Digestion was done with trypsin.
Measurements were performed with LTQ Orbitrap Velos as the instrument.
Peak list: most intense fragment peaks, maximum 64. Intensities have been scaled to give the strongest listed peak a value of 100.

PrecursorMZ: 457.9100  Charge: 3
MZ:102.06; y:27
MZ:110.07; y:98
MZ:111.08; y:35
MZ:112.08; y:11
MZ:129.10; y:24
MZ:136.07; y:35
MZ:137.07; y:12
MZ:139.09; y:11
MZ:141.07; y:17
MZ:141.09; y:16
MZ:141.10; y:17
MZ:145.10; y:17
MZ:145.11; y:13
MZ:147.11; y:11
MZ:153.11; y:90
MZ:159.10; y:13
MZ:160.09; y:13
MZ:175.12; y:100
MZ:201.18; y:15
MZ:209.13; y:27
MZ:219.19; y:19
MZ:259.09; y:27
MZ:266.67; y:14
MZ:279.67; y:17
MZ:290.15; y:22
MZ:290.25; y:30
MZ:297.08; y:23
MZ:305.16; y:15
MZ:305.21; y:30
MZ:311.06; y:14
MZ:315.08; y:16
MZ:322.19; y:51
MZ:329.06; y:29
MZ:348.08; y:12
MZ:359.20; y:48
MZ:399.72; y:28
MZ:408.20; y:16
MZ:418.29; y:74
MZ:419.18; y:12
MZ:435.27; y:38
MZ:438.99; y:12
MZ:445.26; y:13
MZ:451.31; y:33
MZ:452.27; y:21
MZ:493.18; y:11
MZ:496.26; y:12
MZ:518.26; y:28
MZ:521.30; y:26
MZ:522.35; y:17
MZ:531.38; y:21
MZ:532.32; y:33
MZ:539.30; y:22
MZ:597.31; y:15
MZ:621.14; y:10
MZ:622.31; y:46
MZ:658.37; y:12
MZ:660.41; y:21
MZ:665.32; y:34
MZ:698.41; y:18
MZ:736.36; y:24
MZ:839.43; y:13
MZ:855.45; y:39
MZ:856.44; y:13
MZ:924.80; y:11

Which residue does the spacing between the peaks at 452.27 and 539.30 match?
A difference of 87.03 is observed; it matches serine (S), residue mass 87.03.

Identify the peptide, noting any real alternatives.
{"(itraq8)-FSPAFVEDR": "confident"}

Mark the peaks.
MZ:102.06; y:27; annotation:E immonium
MZ:110.07; y:98; annotation:n/a
MZ:111.08; y:35; annotation:n/a
MZ:112.08; y:11; annotation:n/a
MZ:129.10; y:24; annotation:n/a
MZ:136.07; y:35; annotation:n/a
MZ:137.07; y:12; annotation:n/a
MZ:139.09; y:11; annotation:n/a
MZ:141.07; y:17; annotation:n/a
MZ:141.09; y:16; annotation:n/a
MZ:141.10; y:17; annotation:n/a
MZ:145.10; y:17; annotation:n/a
MZ:145.11; y:13; annotation:n/a
MZ:147.11; y:11; annotation:n/a
MZ:153.11; y:90; annotation:n/a
MZ:159.10; y:13; annotation:n/a
MZ:160.09; y:13; annotation:n/a
MZ:175.12; y:100; annotation:y1
MZ:201.18; y:15; annotation:n/a
MZ:209.13; y:27; annotation:n/a
MZ:219.19; y:19; annotation:n/a
MZ:259.09; y:27; annotation:n/a
MZ:266.67; y:14; annotation:n/a
MZ:279.67; y:17; annotation:n/a
MZ:290.15; y:22; annotation:y2
MZ:290.25; y:30; annotation:n/a
MZ:297.08; y:23; annotation:n/a
MZ:305.16; y:15; annotation:n/a
MZ:305.21; y:30; annotation:n/a
MZ:311.06; y:14; annotation:n/a
MZ:315.08; y:16; annotation:n/a
MZ:322.19; y:51; annotation:n/a
MZ:329.06; y:29; annotation:n/a
MZ:348.08; y:12; annotation:n/a
MZ:359.20; y:48; annotation:n/a
MZ:399.72; y:28; annotation:n/a
MZ:408.20; y:16; annotation:y7-H2O++
MZ:418.29; y:74; annotation:n/a
MZ:419.18; y:12; annotation:y3
MZ:435.27; y:38; annotation:n/a
MZ:438.99; y:12; annotation:n/a
MZ:445.26; y:13; annotation:n/a
MZ:451.31; y:33; annotation:n/a
MZ:452.27; y:21; annotation:b1
MZ:493.18; y:11; annotation:n/a
MZ:496.26; y:12; annotation:n/a
MZ:518.26; y:28; annotation:y4
MZ:521.30; y:26; annotation:b2-H2O
MZ:522.35; y:17; annotation:n/a
MZ:531.38; y:21; annotation:n/a
MZ:532.32; y:33; annotation:n/a
MZ:539.30; y:22; annotation:b2
MZ:597.31; y:15; annotation:n/a
MZ:621.14; y:10; annotation:n/a
MZ:622.31; y:46; annotation:n/a
MZ:658.37; y:12; annotation:n/a
MZ:660.41; y:21; annotation:n/a
MZ:665.32; y:34; annotation:y5
MZ:698.41; y:18; annotation:n/a
MZ:736.36; y:24; annotation:y6
MZ:839.43; y:13; annotation:n/a
MZ:855.45; y:39; annotation:n/a
MZ:856.44; y:13; annotation:n/a
MZ:924.80; y:11; annotation:n/a